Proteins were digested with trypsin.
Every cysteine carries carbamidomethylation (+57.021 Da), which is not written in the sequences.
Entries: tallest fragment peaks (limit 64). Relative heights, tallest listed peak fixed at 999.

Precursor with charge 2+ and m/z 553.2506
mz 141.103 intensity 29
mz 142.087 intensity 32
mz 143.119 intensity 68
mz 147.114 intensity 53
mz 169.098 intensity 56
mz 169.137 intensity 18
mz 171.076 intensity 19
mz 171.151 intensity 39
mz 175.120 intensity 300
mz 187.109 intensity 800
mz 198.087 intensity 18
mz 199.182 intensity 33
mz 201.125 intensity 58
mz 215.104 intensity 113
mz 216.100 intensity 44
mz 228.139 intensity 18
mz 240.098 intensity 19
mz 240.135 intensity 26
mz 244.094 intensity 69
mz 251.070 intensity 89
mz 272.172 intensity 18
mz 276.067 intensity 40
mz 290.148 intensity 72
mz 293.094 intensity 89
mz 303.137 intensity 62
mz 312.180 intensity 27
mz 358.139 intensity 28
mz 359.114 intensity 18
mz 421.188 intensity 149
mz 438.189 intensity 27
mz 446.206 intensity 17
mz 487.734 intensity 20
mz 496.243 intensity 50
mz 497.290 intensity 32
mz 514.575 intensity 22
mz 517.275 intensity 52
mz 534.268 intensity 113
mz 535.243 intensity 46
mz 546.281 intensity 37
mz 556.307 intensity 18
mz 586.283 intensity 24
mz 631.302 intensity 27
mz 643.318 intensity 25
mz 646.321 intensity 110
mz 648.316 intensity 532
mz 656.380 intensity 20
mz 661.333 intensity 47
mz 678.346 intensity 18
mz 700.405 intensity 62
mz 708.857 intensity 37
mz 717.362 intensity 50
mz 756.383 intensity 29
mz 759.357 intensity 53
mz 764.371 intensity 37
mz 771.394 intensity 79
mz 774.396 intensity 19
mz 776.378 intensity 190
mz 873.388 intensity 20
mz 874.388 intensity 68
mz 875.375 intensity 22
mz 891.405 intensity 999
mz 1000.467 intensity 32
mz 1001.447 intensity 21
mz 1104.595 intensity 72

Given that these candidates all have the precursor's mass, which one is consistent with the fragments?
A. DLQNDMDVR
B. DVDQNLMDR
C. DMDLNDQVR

B - DVDQNLMDR.

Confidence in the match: 99%
Fragment annotation:
175.120 → y1
290.148 → y2
421.188 → y3
534.268 → y4
648.316 → y5
776.378 → y6
891.405 → y7
446.206 → y7 2+
215.104 → b2
759.357 → y6-NH3
873.388 → y7-H2O
187.109 → a2
216.100 → internal DQ-CO
244.094 → internal DQ
358.139 → internal DQN